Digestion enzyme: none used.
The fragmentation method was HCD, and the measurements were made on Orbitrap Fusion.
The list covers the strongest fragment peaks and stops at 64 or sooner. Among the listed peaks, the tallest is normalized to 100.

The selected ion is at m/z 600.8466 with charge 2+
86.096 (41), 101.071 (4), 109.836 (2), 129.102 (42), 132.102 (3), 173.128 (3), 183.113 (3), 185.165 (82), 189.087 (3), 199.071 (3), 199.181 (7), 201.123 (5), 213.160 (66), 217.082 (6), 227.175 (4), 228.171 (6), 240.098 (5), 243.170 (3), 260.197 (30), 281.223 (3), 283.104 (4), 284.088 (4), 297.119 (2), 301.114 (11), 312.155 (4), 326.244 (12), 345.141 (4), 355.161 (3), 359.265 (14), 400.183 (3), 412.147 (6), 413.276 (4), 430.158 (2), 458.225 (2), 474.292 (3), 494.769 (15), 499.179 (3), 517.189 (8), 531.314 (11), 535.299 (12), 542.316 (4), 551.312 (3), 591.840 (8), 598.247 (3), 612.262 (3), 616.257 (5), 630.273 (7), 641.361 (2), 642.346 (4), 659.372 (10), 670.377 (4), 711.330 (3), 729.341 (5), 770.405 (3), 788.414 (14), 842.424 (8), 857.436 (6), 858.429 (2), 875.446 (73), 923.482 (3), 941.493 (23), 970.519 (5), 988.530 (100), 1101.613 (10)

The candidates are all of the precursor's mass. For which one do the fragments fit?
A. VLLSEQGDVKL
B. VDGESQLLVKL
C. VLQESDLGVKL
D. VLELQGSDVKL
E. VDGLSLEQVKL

Answer: A
Tally of matched b and y ions: 20 for A, 10 for B, 11 for C, 12 for D and 8 for E.

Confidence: 99%
Labelled peaks:
ion	m/z
L/I immonium	86.096
Q immonium	101.071
y1	132.102
internal-LS-CO	173.128
internal-LS-H2O	183.113
a2	185.165
internal-SE-CO	189.087
internal-SE-H2O	199.071
internal-LL-CO	199.181
internal-LS	201.123
b2	213.160
internal-SE	217.082
internal-LL	227.175
internal-VK	228.171
y2-NH3	243.170
y2	260.197
internal-QGD	301.114
b3	326.244
internal-SEQ	345.141
y3	359.265
internal-QGDV	400.183
b4	413.276
internal-EQGD	430.158
internal-LSEQ	458.225
y4	474.292
y9 2+	494.769
y5	531.314
b10 2+	535.299
b5	542.316
y10 2+	551.312
parent-H2O 2+	591.840
y6-H2O	641.361
y6-NH3	642.346
y6	659.372
b6	670.377
y7-H2O	770.405
y7	788.414
b8	842.424
y8-H2O	857.436
y8	875.446
b9-H2O	923.482
b9	941.493
y9-H2O	970.519
y9	988.530
y10	1101.613